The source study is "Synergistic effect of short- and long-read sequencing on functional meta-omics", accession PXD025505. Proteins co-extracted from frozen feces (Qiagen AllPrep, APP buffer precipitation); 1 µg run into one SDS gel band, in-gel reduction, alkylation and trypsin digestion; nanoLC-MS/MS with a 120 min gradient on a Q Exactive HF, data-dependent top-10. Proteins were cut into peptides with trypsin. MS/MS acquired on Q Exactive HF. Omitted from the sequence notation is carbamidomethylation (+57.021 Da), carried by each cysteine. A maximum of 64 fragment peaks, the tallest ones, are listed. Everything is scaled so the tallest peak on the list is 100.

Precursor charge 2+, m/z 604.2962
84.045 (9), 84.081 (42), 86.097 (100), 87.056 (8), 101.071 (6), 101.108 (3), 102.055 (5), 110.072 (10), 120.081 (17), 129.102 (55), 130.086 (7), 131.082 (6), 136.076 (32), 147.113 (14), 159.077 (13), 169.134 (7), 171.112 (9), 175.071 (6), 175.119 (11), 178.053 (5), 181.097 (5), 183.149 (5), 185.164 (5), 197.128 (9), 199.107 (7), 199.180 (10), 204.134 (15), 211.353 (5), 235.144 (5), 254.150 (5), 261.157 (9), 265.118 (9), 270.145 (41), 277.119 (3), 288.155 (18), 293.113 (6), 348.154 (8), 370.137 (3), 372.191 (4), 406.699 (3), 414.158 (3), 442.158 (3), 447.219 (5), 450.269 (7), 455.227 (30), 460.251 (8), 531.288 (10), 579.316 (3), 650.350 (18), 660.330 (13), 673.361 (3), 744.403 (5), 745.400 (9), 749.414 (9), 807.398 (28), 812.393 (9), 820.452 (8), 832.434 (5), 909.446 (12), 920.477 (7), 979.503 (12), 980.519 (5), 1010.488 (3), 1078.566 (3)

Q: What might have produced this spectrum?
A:
1) TGNDAVAEFVGK	fairly high, 90%

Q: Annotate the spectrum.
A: y1-H2O = 129.102; imm(K-NH3) = 84.081; y6 = 650.350; imm(F) = 120.081; y2 = 204.134; y1 = 147.113; b2 = 159.077; y7 = 749.414; imm(E-H2O) = 84.045; y8 = 820.452; imm(N) = 87.056; y4 = 450.269; y1-NH3 = 130.086; a2 = 131.082; imm(E) = 102.055; imm(K) = 101.108; b4-H2O = 370.137; y5 = 579.316; b5-NH3 = 442.158

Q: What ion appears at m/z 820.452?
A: The signal at m/z 820.452 is annotated y8: the last 8 residues (AVAEFVGK), charge 1+.